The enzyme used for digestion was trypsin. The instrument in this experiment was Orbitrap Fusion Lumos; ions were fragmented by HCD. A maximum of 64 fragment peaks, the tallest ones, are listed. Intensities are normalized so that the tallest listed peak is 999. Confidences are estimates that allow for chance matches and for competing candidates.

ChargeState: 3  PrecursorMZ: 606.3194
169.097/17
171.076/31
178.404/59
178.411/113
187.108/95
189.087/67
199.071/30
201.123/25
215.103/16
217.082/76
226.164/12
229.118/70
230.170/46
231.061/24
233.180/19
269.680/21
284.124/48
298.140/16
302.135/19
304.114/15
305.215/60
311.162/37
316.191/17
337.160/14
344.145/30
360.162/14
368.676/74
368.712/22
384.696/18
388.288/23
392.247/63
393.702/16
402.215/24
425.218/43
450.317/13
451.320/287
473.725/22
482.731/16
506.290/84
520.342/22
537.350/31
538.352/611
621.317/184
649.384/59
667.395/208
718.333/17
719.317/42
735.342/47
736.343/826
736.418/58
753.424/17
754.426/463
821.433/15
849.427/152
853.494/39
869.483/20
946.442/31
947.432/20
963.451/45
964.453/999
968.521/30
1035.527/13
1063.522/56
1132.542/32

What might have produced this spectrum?
(+304.21)-SNDDLDVSESK(+304.21)
Assignment confidence: high, 99%

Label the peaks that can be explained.
internal VS-H2O: 169.097
internal VS: 187.108
internal SE-CO: 189.087
internal SE-H2O: 199.071
internal DL-CO: 201.123
internal DV: 215.103
internal SE: 217.082
y1^2: 226.164
internal DL: 229.118
internal DD: 231.061
y2^2: 269.680
internal DVS-H2O: 284.124
internal DVS: 302.135
internal SES: 304.114
whole tag: 305.215
internal DDL: 344.145
y4-H2O^2: 368.712
b1: 392.247
y1: 451.320
b2: 506.290
y2-H2O: 520.342
y2: 538.352
b3: 621.317
y3-H2O: 649.384
y3: 667.395
b4-H2O: 718.333
b4-NH3: 719.317
b4: 736.343
y4-H2O: 736.418
y4: 754.426
a5: 821.433
b5: 849.427
y5: 853.494
b6-H2O: 946.442
b6-NH3: 947.432
b6: 964.453
y6: 968.521
a7: 1035.527
b7: 1063.522
b8-H2O: 1132.542

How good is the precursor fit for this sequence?
By calculation the m/z is 606.3189, which means an error of +0.9 ppm.

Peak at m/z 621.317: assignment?
m/z 621.317 is due to b3, that is, the first 3 residues (SND), charge 1+.

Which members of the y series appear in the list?
y1, y2, y3, y4, y5 and y6.